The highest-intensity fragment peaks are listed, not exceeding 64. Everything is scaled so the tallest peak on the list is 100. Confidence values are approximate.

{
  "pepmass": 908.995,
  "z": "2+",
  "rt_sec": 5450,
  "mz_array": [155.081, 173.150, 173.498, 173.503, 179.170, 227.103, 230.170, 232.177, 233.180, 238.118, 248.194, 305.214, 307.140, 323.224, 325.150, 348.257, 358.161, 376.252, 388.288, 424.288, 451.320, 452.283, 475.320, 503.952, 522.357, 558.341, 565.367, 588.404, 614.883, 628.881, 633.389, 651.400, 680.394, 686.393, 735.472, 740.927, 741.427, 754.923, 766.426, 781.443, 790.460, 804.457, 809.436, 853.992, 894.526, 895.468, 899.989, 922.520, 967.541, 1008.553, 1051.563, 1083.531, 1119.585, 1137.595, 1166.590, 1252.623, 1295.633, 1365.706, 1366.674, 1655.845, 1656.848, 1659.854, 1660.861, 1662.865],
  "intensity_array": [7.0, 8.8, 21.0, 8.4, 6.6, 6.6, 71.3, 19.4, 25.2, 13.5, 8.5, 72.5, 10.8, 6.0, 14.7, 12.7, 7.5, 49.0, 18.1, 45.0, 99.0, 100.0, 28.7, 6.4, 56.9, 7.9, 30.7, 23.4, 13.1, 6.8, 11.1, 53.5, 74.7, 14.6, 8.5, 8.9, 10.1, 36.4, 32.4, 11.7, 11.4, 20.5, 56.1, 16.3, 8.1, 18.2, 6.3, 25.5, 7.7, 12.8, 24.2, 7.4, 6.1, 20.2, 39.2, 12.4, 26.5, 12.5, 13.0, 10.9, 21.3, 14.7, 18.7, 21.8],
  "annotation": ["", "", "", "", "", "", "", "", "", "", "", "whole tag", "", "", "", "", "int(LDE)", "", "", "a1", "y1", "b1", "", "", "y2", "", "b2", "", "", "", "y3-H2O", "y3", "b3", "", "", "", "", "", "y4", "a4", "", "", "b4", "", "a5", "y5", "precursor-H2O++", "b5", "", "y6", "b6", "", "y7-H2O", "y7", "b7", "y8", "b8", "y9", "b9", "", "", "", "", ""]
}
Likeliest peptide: [+304.2071]-FLDELEDEAK[+304.2071] [99%]
Calculated monoisotopic mass: 1815.9751 Da
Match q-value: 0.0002
Protein: Cytochrome c oxidase assembly factor 3 (Coa3, A6HJA1)
Residues the ladder does not order: none

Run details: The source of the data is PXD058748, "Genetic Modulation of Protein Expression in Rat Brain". Organism: Rattus norvegicus. Sample details: material: whole brain. Digestion: trypsin. Run on Orbitrap Fusion, fragmented with HCD.